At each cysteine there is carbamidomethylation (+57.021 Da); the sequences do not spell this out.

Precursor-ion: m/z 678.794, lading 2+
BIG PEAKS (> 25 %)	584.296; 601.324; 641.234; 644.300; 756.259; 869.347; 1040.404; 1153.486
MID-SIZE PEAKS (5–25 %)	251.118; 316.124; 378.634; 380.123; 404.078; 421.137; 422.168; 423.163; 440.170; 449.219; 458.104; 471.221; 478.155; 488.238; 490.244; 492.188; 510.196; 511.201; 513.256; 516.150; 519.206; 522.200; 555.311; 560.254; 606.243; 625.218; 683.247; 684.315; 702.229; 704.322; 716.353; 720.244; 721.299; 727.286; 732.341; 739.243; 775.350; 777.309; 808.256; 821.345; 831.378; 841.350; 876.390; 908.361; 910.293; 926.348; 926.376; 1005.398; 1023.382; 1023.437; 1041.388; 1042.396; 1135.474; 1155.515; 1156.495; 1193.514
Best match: MFGSSMDLGNLGQ, 0.99
Modified residues: none; Chemical formula: C56H89N15O20S2; Theoretical neutral mass: 1355.5850 Da; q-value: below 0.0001; Neutral mass: 1355.573 Da; Order taken from the database: M1-S4, G9-N10, G12-Q13
Fragment matches: y5+ 488.238, y6+ 601.324, y7+ 716.353, b4+ 423.163, b5+ 510.196, b6+ 641.234, b7+ 756.259, b8+ 869.347, b10+ 1040.404, b11+ 1153.486, y5-NH3+ 471.221, y6-NH3+ 584.296, b5-H2O+ 492.188, b9-H2O+ 908.361, b10-NH3+ 1023.382, b11-H2O+ 1135.474, a2+ 251.118, a8+ 841.350

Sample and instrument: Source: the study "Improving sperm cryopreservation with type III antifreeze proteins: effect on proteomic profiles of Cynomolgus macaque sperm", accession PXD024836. Sample details: organism: Macaca fascicularis; material: sperm. The sample was digested using trypsin. Spectra were acquired on timsTOF Pro.